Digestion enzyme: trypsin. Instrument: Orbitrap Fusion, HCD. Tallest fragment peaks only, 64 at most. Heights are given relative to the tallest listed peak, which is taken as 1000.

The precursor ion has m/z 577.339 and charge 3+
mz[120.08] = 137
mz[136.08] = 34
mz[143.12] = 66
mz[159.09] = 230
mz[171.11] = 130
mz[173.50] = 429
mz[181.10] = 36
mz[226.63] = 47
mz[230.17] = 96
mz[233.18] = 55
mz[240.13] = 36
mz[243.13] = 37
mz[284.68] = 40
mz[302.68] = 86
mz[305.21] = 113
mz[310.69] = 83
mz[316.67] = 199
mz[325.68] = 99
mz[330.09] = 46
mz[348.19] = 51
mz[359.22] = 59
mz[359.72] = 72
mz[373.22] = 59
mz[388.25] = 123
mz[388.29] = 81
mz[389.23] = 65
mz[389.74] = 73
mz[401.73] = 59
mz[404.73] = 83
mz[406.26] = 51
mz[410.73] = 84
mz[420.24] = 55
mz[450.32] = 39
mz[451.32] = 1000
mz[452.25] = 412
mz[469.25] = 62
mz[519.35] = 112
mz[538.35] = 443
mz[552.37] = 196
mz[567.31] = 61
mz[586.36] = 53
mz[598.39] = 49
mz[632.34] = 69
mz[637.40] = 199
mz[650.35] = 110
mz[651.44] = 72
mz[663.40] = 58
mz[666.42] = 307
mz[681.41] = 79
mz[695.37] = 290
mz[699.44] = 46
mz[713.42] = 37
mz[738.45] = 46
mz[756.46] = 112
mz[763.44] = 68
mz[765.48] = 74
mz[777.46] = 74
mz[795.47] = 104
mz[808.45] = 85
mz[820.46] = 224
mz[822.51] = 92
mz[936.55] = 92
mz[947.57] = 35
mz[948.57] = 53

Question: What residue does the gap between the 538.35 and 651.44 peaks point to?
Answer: Taking the difference yields 113.09, in agreement with leucine or isoleucine (L/I), residue mass 113.08.

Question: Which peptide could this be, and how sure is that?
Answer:
#1 (+304.21)-DFQIEAAISK(+304.21) - 0.99

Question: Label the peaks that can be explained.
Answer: 451.32 is y1; 538.35 is y2; 651.44 is y3; 420.24 is b1; 567.31 is b2; 695.37 is b3; 808.45 is b4; 388.25 is y5-18^2+; 120.08 is imm F; 305.21 is tag ion
Probably mixed in: (+304.21)-M(+15.99)PTLGLGTWK(+304.21), charge 3, m/z 576.67; its peaks: 637.40 is y2; 650.35 is b3; 738.45 is y3; 763.44 is b4; 795.47 is y4; 820.46 is b5